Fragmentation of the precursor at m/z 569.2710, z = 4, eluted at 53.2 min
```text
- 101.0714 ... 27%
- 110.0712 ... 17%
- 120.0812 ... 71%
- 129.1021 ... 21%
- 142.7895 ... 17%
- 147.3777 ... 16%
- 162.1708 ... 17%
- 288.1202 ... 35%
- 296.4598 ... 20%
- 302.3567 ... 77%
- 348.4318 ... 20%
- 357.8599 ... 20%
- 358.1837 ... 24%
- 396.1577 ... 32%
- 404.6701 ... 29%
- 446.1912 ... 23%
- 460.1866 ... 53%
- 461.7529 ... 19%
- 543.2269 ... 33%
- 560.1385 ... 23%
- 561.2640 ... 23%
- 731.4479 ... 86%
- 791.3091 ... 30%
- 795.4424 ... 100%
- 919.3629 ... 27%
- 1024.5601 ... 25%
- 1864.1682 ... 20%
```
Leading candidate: HGHNETDQPSFTQPLM(+15.99)YKK
P(correct): 90%
Formula: C99H148N28O32S
Monoisotopic mass: 2273.0535 Da
Backbone bonds with an ion: 6 of 18
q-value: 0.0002
Organism: Saccharomyces cerevisiae
Residues the ladder does not order: H1-N4, T6-D7, P9-F11, T12-Q13, P14-K19
Explained peaks:
795.4424 → y6
731.4479 → y6-CH4SO
120.0812 → Imm-F
460.1866 → b8 2+
288.1202 → b5 2+
543.2269 → b10-H2O 2+
396.1577 → b7 2+
791.3091 → b7
101.0714 → Imm-Q
919.3629 → b8
1024.5601 → y8
561.2640 → internal PSFTQ
446.1912 → b4
129.1021 → y1-H2O
110.0712 → Imm-H

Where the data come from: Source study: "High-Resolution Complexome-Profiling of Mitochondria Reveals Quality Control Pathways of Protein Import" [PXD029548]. Derived from Saccharomyces cerevisiae. The sample: material: isolated mitochondria; extract: digitonin-solubilised protein complexes, blue native gel slice; fraction: gel slice 113. Peptides were produced with trypsin as the protease. Data acquired on Orbitrap Exploris 480.